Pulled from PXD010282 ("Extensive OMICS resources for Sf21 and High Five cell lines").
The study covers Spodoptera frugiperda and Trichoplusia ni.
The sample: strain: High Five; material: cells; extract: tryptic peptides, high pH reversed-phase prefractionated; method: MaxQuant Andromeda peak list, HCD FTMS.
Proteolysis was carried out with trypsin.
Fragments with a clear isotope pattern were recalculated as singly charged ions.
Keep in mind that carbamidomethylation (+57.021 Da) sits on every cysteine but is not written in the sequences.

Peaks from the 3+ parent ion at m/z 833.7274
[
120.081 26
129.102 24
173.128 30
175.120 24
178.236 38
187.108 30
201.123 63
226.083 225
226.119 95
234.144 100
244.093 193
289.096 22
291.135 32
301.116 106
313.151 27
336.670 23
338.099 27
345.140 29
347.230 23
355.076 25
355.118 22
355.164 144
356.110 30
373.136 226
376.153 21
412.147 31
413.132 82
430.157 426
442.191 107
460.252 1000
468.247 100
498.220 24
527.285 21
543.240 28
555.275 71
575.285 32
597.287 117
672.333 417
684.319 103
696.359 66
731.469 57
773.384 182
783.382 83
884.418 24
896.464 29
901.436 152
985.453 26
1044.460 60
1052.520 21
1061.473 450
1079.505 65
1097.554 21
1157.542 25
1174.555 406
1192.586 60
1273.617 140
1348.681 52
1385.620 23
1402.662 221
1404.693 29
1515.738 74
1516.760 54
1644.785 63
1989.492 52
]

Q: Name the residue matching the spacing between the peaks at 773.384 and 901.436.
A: Gap 128.052: glutamine (Q), residue mass 128.059.

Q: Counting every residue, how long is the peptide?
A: It contains 22 residues.

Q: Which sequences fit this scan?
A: (+42.01)-SNEGISPQEIEVLCQTPDPSTR (0.99)

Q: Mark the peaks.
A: 173.128 [IS-CO internal] | 175.120 [y1] | 201.123 [IS internal] | 226.083 [b2-H2O] | 226.119 [PQ internal] | 244.093 [b2] | 289.096 [CQ internal] | 301.116 [NEG internal] | 313.151 [SPQ internal] | 336.670 [y6^2] | 345.140 [a3] | 355.164 [PQE internal] | 356.110 [b3-NH3] | 373.136 [b3] | 412.147 [b4-H2O] | 413.132 [b4-NH3] | 430.157 [b4] | 442.191 [SPQE internal] | 460.252 [y4] | 468.247 [PQEI internal] | 498.220 [PDPST internal] | 543.240 [b5] | 575.285 [y5] | 597.287 [PQEIE internal] | 672.333 [y6] | 696.359 [PQEIEV internal] | 773.384 [y7] | 884.418 [y8-NH3] | 901.436 [y8] | 1061.473 [y9] | 1079.505 [b10-H2O] | 1157.542 [y10-NH3] | 1174.555 [y10] | 1273.617 [y11] | 1385.620 [y12-NH3] | 1402.662 [y12] | 1515.738 [y13] | 1644.785 [y14]

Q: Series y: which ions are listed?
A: y1, y4, y5, y6, y7, y8, y9, y10, y11, y12, y13 and y14.

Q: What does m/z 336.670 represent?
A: The ion at m/z 336.670 is y6^2, corresponding to the last 6 residues (PDPSTR), charge 2+.